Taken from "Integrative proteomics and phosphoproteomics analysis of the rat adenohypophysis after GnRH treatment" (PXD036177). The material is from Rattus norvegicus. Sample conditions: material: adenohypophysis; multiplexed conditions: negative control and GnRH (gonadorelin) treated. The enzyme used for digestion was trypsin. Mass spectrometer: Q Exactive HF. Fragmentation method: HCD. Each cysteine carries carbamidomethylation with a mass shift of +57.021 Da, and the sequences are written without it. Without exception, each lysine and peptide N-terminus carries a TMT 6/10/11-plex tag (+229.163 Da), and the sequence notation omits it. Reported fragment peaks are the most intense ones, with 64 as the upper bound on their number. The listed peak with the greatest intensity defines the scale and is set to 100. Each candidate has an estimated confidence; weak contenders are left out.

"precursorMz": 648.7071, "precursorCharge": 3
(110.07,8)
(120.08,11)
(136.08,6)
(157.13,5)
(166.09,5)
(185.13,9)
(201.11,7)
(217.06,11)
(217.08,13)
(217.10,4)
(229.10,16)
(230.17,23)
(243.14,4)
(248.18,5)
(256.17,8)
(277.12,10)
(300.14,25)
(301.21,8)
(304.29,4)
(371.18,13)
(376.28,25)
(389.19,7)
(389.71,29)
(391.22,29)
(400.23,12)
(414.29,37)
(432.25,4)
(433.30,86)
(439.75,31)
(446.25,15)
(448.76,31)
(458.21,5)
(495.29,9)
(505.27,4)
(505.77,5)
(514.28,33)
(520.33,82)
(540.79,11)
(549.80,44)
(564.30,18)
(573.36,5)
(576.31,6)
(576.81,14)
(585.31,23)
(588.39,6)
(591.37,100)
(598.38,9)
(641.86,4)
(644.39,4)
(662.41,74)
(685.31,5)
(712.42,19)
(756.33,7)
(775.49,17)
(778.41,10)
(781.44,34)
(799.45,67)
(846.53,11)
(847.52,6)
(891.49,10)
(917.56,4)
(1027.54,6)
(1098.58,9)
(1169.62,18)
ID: ALPSNSPMAALAASGK [near certain, 99%]
Mods: only the fixed ones; Calculated mass: 1943.0916 Da; Mass error: +4.1 ppm; Protein match: Vesicle-associated membrane protein-associated protein B (Vapb, Q9Z269); Residues: 201-216; Precursor neutral mass: 1943.099 Da; Order taken from the database: P3-S4, P7-M8
Fragment assignments:
(110.07,8) ?
(120.08,11) ?
(136.08,6) ?
(157.13,5) int. AL-CO
(166.09,5) ?
(185.13,9) int. AL
(201.11,7) int. PM-CO
(217.06,11) ?
(217.08,13) ?
(217.10,4) ?
(229.10,16) int. PM
(230.17,23) intact tag
(243.14,4) ?
(248.18,5) ?
(256.17,8) int. AAL
(277.12,10) ?
(300.14,25) int. PMA
(301.21,8) b1
(304.29,4) ?
(371.18,13) int. PMAA
(376.28,25) y1
(389.19,7) ?
(389.71,29) ?
(391.22,29) ?
(400.23,12) ?
(414.29,37) b2
(432.25,4) ?
(433.30,86) y2
(439.75,31) ?
(446.25,15) ?
(448.76,31) ?
(458.21,5) ?
(495.29,9) ?
(505.27,4) ?
(505.77,5) ?
(514.28,33) ?
(520.33,82) y3
(540.79,11) ?
(549.80,44) ?
(564.30,18) ?
(573.36,5) y4-H2O
(576.31,6) ?
(576.81,14) ?
(585.31,23) ?
(588.39,6) ?
(591.37,100) y4
(598.38,9) b4
(641.86,4) ?
(644.39,4) y5-H2O
(662.41,74) y5
(685.31,5) ?
(712.42,19) b5
(756.33,7) ?
(775.49,17) y6
(778.41,10) ?
(781.44,34) b6-H2O
(799.45,67) b6
(846.53,11) ?
(847.52,6) ?
(891.49,10) ?
(917.56,4) y8
(1027.54,6) b8
(1098.58,9) b9
(1169.62,18) b10